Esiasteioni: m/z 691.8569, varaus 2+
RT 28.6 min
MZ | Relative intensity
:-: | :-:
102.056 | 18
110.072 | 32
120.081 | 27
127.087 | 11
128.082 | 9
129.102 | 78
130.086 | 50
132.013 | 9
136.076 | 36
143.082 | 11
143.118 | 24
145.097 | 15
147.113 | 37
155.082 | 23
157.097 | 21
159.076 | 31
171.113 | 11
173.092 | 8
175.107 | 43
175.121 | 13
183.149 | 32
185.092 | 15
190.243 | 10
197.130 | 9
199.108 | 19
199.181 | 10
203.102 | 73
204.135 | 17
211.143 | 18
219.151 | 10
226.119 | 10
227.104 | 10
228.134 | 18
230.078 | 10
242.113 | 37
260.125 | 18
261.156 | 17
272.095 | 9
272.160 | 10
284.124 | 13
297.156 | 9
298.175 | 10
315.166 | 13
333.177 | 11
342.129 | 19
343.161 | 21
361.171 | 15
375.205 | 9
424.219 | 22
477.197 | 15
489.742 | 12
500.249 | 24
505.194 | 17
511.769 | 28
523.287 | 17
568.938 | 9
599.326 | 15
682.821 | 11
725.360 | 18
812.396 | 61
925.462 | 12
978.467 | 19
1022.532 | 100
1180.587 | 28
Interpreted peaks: 147.113 -> y1 | 261.156 -> y2 | 424.219 -> y3 | 523.287 -> y4 | 725.360 -> y6 | 812.396 -> y7 | 1022.532 -> y9 | 511.769 -> y9^2 | 203.102 -> b2 | 260.125 -> b3 | 361.171 -> b4 | 129.102 -> y1-H2O | 130.086 -> y1-NH3 | 185.092 -> b2-H2O | 242.113 -> b3-H2O | 343.161 -> b4-H2O | 175.107 -> a2 | 333.177 -> a4 | 143.118 -> int. AV-CO | 159.076 -> int. TG | 171.113 -> int. AV | 183.149 -> int. PI-CO | 199.108 -> int. TP | 211.143 -> int. PI | 298.175 -> int. PIS | 500.249 -> int. PISMA | 136.076 -> imm. Y
Candidate: TTGTPISMAVYNK
Chance of being right: 99%
Mods: none
Formula: C60H99N15O20S
Matched intensity: 62%
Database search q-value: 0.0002
Source protein: Chorismate synthase (aroC, B0MBX7)
Residues: 76-88
Measured neutral mass: 1381.699 Da
Stretches of unproven order: P5-I6, M8-A9

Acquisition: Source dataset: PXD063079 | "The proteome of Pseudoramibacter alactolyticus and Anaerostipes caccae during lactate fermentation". Species listed for the study: Anaerostipes caccae and Pseudoramibacter alactolyticus. Experimental condition: material: cells; time: mid-exponential phase. For digestion, trypsin was used. Run on Q Exactive, fragmented with HCD.